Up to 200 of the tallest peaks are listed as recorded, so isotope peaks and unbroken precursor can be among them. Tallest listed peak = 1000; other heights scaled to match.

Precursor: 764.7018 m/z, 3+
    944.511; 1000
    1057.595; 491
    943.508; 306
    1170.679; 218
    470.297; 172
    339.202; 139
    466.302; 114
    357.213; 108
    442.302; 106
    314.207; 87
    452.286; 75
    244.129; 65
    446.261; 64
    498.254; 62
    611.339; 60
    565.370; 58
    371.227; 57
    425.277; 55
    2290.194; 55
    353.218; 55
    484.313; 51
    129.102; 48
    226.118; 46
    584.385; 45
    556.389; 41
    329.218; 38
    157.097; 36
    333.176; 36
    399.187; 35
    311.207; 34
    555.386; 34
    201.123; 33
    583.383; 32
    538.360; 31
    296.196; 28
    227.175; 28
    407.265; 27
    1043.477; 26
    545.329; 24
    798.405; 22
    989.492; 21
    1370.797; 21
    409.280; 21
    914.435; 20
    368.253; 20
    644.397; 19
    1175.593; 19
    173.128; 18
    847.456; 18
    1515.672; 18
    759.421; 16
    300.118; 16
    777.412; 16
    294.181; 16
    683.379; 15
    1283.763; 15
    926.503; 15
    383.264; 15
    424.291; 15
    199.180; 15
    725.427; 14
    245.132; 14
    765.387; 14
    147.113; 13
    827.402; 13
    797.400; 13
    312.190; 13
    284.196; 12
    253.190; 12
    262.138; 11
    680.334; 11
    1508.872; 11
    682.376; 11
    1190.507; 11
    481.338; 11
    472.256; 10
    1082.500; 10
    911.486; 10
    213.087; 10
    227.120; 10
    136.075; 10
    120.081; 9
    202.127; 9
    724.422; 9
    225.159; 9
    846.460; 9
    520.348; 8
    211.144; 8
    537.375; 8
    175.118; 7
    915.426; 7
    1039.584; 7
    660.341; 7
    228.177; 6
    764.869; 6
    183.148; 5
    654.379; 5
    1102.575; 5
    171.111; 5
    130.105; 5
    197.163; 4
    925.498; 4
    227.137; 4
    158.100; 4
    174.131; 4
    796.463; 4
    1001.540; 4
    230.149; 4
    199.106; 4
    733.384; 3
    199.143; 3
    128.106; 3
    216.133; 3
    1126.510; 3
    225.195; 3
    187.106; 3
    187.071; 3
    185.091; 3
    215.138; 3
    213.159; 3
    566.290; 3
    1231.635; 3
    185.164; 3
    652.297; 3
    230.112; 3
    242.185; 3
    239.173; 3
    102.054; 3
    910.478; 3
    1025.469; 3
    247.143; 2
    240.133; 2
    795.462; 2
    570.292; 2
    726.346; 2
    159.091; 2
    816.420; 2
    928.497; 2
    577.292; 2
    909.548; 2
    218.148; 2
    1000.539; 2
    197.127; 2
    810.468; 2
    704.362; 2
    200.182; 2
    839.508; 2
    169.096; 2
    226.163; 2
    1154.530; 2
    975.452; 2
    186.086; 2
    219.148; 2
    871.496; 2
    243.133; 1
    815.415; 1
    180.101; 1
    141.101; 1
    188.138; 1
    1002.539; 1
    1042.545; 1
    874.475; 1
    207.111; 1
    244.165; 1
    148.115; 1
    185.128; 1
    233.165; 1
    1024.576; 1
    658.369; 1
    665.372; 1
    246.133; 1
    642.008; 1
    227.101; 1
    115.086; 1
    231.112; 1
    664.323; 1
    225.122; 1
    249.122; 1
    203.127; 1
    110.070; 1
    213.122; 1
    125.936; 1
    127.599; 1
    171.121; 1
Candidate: TKFEASLPDIM[Oxidation]ESFNDLYR
Reliability: probable
Molecular formula: C102H154N24O34S | Mass error: +2.4 ppm | Explained intensity: 4% | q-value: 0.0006 | Measured neutral mass: 2291.084 Da
Assigned peaks:
175.12 y1
566.29 y4
680.33 y5
827.40 y6
914.44 y7
1043.48 y8
1190.51 y9
652.30 y10++
1515.67 y12
230.15 b2
577.29 b5
664.32 b6
777.41 b7
989.49 b9
1102.58 b10
1025.47 y8-H2O
1126.51 y9-CH4SO
213.12 b2-NH3
102.05 immonium E
120.08 immonium F
136.08 immonium Y

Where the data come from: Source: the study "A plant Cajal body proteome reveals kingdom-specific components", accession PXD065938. The analysed material came from Nicotiana benthamiana. Recorded for this sample: material: leaf nuclear fractions and isolated Cajal bodies; extract: fluorescence-activated sorted nuclei and particles, crosslink reversed; method: label-free, Orbitrap Exploris 480, top20 HCD; pooled peak list. Digestion of the proteins employed trypsin. Fragments with a clear isotope pattern were recalculated as singly charged ions.